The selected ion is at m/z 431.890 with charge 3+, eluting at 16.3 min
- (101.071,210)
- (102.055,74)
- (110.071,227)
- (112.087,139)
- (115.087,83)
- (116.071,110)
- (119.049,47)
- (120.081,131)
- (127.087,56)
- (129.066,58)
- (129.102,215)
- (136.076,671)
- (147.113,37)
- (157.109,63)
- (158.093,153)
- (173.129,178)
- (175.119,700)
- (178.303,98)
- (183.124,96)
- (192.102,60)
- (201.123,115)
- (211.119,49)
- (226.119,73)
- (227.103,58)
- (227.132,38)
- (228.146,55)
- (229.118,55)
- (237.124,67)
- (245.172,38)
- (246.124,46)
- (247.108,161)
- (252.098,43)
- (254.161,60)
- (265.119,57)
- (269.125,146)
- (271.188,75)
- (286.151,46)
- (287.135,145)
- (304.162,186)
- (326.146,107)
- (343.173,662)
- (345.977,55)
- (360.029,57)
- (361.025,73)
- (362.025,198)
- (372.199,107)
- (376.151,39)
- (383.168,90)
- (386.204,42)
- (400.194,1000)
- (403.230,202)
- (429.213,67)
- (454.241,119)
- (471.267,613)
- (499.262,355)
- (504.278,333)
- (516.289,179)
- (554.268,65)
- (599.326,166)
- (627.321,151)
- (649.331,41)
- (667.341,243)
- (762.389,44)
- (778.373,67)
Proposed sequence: RADGVQYTVER
Confidence: 99%
Elemental formula: C54H88N18O19; Matched intensity: 73%; Precursor neutral mass: 1292.648 Da; Stretches of unproven order: R1-A2
Matched peaks:
- (101.071,210) = immonium Q
- (102.055,74) = immonium E
- (110.071,227) = unassigned
- (112.087,139) = immonium R-NH3
- (115.087,83) = unassigned
- (116.071,110) = unassigned
- (119.049,47) = unassigned
- (120.081,131) = unassigned
- (127.087,56) = unassigned
- (129.066,58) = unassigned
- (129.102,215) = unassigned
- (136.076,671) = immonium Y
- (147.113,37) = unassigned
- (157.109,63) = y1-H2O
- (158.093,153) = y1-NH3
- (173.129,178) = int(TV-CO)
- (175.119,700) = y1
- (178.303,98) = unassigned
- (183.124,96) = unassigned
- (192.102,60) = unassigned
- (201.123,115) = int(TV)
- (211.119,49) = b2-NH3
- (226.119,73) = unassigned
- (227.103,58) = unassigned
- (227.132,38) = unassigned
- (228.146,55) = b2
- (229.118,55) = int(VE)
- (237.124,67) = int(YT-CO)
- (245.172,38) = unassigned
- (246.124,46) = unassigned
- (247.108,161) = int(YT-H2O)
- (252.098,43) = unassigned
- (254.161,60) = unassigned
- (265.119,57) = int(YT)
- (269.125,146) = unassigned
- (271.188,75) = unassigned
- (286.151,46) = y2-H2O
- (287.135,145) = y2-NH3
- (304.162,186) = y2
- (326.146,107) = b3-NH3
- (343.173,662) = b3
- (345.977,55) = unassigned
- (360.029,57) = unassigned
- (361.025,73) = unassigned
- (362.025,198) = unassigned
- (372.199,107) = a4
- (376.151,39) = unassigned
- (383.168,90) = b4-NH3
- (386.204,42) = y3-NH3
- (400.194,1000) = b4
- (403.230,202) = y3
- (429.213,67) = unassigned
- (454.241,119) = unassigned
- (471.267,613) = a5
- (499.262,355) = b5
- (504.278,333) = y4
- (516.289,179) = unassigned
- (554.268,65) = unassigned
- (599.326,166) = a6
- (627.321,151) = b6
- (649.331,41) = y5-H2O
- (667.341,243) = y5
- (762.389,44) = unassigned
- (778.373,67) = y6-NH3

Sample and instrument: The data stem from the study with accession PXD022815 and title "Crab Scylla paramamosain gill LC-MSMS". Derived from Scylla paramamosain. Protease used: trypsin. Fragmentation was carried out by HCD, with Orbitrap Fusion Lumos as the instrument.